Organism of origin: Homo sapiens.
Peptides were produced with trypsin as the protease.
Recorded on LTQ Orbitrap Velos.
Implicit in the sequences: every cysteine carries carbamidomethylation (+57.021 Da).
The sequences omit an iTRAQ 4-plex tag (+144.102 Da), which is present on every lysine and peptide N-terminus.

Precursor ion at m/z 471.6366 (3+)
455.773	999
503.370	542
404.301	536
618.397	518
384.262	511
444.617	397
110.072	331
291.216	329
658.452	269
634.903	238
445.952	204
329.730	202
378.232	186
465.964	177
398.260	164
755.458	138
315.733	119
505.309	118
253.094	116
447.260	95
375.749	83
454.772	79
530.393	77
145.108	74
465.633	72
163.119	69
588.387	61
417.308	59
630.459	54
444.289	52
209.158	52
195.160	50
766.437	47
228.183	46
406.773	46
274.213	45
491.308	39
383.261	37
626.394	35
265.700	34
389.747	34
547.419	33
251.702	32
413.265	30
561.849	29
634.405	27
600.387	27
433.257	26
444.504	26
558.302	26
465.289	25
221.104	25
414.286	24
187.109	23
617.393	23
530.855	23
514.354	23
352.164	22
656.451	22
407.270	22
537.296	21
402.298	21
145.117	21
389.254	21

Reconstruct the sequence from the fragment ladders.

At charge 3+, a precursor m/z of 471.6366 gives a neutral mass of 1411.888 Da.

Here is the y series, read from the C-terminus and starting from water plus a proton (19.018):
y1 291.216: +272.198 = K(+144.10)
y2 404.301: +113.085 = L/I
y3 503.370: +99.069 = V
y4 618.397: +115.027 = D
y5 755.458: +137.061 = H
Taking the last y ion from MH+ leaves 657.44 = an unassigned stretch

b ions: N-terminus first, starting mass one proton (1.007):
b1 417.308: +416.301 = K(+144.10) with the terminal +144.10
b2 530.393: +113.085 = L/I
b3 658.452: +128.059 = Q

Sequence matched: KLQHDVLK (theoretical mass 1411.888 Da). The steps do not tell L from I, so the letters chosen there are not shown by the ladders.

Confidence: secure
Peak identities: {"Imm-H": 110.072, "whole tag": 145.108, "b1^2": 209.158, "HD internal": 253.094, "b2^2": 265.700, "y1": 291.216, "b3^2": 329.730, "HDV internal": 352.164, "y5^2": 378.232, "b4-H2O^2": 389.254, "b4-NH3^2": 389.747, "b4^2": 398.260, "y2": 404.301, "b1": 417.308, "y6-H2O^2": 433.257, "b5-NH3^2": 447.260, "b5^2": 455.773, "precursor-H2O^3": 465.633, "precursor-NH3^3": 465.964, "y3": 503.370, "b6^2": 505.309, "b2": 530.393, "b7^2": 561.849, "y4-H2O": 600.387, "y4": 618.397, "a3": 630.459, "b3": 658.452, "y5": 755.458}